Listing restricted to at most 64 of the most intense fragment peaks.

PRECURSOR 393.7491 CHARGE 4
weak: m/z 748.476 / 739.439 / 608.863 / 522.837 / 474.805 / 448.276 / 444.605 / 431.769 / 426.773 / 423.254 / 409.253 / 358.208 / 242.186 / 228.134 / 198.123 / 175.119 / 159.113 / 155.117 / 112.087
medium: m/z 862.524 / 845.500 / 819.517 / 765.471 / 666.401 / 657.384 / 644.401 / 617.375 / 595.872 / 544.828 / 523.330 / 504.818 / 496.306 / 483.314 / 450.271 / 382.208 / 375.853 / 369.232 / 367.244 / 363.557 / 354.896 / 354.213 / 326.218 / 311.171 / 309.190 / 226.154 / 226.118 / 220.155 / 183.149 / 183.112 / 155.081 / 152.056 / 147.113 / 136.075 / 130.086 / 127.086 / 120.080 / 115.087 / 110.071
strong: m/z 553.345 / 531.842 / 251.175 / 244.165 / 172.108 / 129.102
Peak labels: 112.087 [imm R-NH3]; 129.102 [a1]; 130.086 [y1-NH3]; 147.113 [y1]; 183.112 [b3-NH3++]; 226.118 [int PGA]; 226.154 [y2-H2O]; 244.165 [y2]; 354.213 [int KPGA]; 354.896 [y9+++]; 358.208 [y3]; 367.244 [int PLR]; 426.773 [y7++]; 474.805 [y8-NH3++]; 483.314 [y8++]; 523.330 [y9-NH3++]; 531.842 [y9++]; 595.872 [y11++]; 644.401 [y12++]
Leading candidate: (carb)-LKPGAPLRPKLNPK (0.99)
PTMs: carbamylation on the N-terminus; Monoisotopic mass: 1570.9671 Da; Share of listed intensity explained: 44%; Source protein: Filamin-A (FLNA, P21333); Position in protein: 269-282; Species: Homo sapiens; Order taken from the database: L1-K2, G4-A5, R8-L11

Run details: Taxon: Homo sapiens. Recorded for this sample: material: saphenous vein tissue; clinical group: normal saphenous vein; extract: 0.5 M NaCl extract. For digestion, trypsin was used. Fragmentation was carried out by HCD.